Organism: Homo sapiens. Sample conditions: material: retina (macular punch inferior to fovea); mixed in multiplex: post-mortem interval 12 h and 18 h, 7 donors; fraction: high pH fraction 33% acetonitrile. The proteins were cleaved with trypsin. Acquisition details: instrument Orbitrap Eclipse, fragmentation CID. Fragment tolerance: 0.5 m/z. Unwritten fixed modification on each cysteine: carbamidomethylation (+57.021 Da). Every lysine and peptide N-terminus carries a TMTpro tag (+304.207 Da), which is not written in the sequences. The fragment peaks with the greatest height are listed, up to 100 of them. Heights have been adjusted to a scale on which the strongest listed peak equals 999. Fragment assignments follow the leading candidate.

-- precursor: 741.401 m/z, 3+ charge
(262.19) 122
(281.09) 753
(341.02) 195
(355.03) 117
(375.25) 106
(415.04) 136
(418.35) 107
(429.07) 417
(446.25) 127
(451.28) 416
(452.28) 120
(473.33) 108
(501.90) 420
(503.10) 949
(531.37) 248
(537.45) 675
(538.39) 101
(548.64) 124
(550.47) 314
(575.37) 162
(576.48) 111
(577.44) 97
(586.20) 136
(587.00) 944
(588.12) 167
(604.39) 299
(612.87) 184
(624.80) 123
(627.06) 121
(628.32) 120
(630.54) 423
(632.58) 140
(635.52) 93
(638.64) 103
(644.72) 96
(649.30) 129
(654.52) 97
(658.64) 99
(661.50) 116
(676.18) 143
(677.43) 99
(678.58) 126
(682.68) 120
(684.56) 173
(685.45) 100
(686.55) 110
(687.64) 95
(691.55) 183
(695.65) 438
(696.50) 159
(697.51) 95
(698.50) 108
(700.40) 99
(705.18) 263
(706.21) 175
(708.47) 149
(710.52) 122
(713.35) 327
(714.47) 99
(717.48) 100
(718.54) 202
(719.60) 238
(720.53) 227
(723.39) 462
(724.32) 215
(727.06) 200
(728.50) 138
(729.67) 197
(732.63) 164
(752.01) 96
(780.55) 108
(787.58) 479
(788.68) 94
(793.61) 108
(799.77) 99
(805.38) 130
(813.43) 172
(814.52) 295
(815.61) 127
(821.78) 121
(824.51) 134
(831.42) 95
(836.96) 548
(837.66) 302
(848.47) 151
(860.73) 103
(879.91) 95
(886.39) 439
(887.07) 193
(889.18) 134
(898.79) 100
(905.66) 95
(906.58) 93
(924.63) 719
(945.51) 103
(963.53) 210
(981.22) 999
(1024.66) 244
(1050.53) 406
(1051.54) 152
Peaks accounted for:
262.19 y2
375.25 y3
446.25 y4
848.47 y7
963.53 y8
1050.53 y9
604.39 b3
814.52 b5
587.00 b9 2+
630.54 b10 2+
824.51 b13 2+
889.18 b14 2+
924.63 b15 2+
981.22 b16 2+
1024.66 b17 2+
575.37 y5 or y10 2+
945.51 b6 or y8-H2O
815.61 b5 13C
1051.54 y9 13C
Top hit: VTVPLMGAVSDLCEALSR
P(correct): 99%
PTMs: only the fixed ones
Bonds covered: 10 of 17
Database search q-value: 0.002
Protein match: Ubiquitin carboxyl-terminal hydrolase 4 (USP4, Q13107)
Location: 507-524
Observed mass: 2221.181 Da